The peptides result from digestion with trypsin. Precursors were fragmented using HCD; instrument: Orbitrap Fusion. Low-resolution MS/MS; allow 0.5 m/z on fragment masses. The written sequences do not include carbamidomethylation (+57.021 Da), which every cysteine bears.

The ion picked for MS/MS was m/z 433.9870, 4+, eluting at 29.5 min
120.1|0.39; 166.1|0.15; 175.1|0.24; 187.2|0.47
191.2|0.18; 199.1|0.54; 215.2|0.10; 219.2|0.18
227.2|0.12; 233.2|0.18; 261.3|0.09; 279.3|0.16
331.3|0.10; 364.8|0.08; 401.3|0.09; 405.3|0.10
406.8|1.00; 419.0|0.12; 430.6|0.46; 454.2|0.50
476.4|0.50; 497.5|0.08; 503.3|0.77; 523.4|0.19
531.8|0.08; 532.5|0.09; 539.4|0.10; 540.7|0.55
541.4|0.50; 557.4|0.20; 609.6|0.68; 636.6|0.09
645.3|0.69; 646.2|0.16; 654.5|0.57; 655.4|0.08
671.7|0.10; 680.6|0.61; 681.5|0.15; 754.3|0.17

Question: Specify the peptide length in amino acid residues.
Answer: Peptide length = 15 residues.

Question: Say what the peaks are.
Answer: {"175.1": "y1", "331.3": "y2", "166.1": "y2(2+)", "557.4": "y4", "279.3": "y4(2+)", "476.4": "y8(2+)", "609.6": "y10(2+)", "406.8": "y10(3+)", "645.3": "y11(2+)", "430.6": "y11(3+)", "680.6": "y12(2+)", "454.2": "y12(3+)", "754.3": "y13(2+)", "503.3": "y13(3+)", "227.2": "b2", "532.5": "b10(2+)", "523.4": "b10-H2O(2+)", "199.1": "a2", "540.7": "y9(2+) or y14(3+)", "120.1": "imm. F"}

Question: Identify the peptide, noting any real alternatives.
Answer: ILFAAHESGHLPERR (firm, 99%)

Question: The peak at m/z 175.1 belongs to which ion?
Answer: m/z 175.1: y1, the last residue (R), charge 1+.

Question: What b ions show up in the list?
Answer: b2 and b10.